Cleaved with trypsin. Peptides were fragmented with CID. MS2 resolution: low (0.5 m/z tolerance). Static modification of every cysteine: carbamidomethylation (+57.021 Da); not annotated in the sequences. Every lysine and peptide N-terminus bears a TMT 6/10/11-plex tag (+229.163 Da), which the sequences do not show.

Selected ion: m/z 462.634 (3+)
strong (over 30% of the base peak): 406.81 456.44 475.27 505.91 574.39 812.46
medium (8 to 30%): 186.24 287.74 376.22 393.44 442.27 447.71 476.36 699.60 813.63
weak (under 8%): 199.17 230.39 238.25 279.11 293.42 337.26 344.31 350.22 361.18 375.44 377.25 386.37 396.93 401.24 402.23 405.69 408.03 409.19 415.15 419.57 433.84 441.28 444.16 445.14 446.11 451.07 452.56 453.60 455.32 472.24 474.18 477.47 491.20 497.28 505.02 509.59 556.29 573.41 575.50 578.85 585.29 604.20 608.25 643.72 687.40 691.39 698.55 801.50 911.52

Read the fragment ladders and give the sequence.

Taking the precursor at m/z 462.634 with its charge of 3+, we get a neutral mass of 1384.880 Da.

y ions read from the C-terminal end; the starting point is water plus a proton (19.018):
y1 376.22: +357.20 = K(+229.16)
y2 475.27: +99.05 = V
y3 574.39: +99.12 = V
y4 687.40: +113.01 = L/I
y5 801.50: +114.10 = N
End of the y ladder to MH+: 584.39 = a gap that this step does not resolve

Take a proton (1.007) as the start and read the b series from the N-terminus:
b2 472.24: +471.23 = a gap consistent with E + L/I, or N + Q, after taking off the terminal +229.16
b3 585.29: +113.05 = L/I
b5 812.46: +227.17 = a gap consistent with A + R, or L/I + N, or Q + V
b6 911.52: +99.06 = V
Between the last b ion and the whole peptide (MH+ - H2O): 456.36 = a gap consistent with K(+229.16) + V

So far the sequence reads [471.23]LNLVVK, with masses in place of the unread parts. Read L as L or I.

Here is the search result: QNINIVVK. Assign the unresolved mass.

- (tmt)-QN: calculated 471.264, observed 471.23
Its calculated mass is 1384.881 Da, and the precursor gives 1384.880.

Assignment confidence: 0.99
Peak identities: 376.22 (y1), 475.27 (y2), 574.39 (y3), 287.74 (y3^2), 687.40 (y4), 344.31 (y4^2), 801.50 (y5), 401.24 (y5^2), 472.24 (b2), 585.29 (b3), 350.22 (b4^2), 812.46 (b5), 406.81 (b5^2), 911.52 (b6), 456.44 (b6^2), 505.91 (b7^2), 447.71 (b6-H2O^2 or b6-NH3^2), 377.25 (y1 iso1), 476.36 (y2 iso1), 575.50 (y3 iso1), 813.63 (b5 iso1)